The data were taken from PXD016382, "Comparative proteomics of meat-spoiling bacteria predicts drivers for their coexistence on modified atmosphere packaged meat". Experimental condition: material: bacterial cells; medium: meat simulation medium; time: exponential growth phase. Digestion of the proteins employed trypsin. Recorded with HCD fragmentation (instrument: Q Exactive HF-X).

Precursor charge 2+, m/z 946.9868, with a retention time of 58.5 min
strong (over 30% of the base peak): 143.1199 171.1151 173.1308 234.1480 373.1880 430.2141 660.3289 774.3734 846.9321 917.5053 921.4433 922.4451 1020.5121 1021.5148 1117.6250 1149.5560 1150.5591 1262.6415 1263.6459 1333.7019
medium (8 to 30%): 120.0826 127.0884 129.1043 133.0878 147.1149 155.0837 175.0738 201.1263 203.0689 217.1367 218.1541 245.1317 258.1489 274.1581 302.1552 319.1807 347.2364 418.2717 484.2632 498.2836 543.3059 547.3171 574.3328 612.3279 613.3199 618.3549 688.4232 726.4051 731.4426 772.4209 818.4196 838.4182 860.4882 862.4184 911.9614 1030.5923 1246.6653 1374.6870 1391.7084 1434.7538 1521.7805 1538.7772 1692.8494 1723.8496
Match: AVNSSTSESIGELAEALSK
Certainty: secure
PTMs: none | Elemental formula: C78H133N21O33 | Calculated mass: 1891.9375 Da | Matched intensity: 35% | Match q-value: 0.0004 | Observed mass: 1891.959 Da | Order not shown by the fragments: A1-V2, N3-S4
Peak assignments: {"129.1043": "y1-H2O", "143.1199": "a2", "147.1149": "y1", "171.1151": "b2", "234.1480": "y2", "258.1489": "internal SIG", "347.2364": "y3", "418.2717": "y4", "547.3171": "y5", "618.3549": "y6", "731.4426": "y7", "860.4882": "y8", "917.5053": "y9", "1030.5923": "y10", "1117.6250": "y11", "1246.6653": "y12", "1333.7019": "y13", "1434.7538": "y14", "1521.7805": "y15"}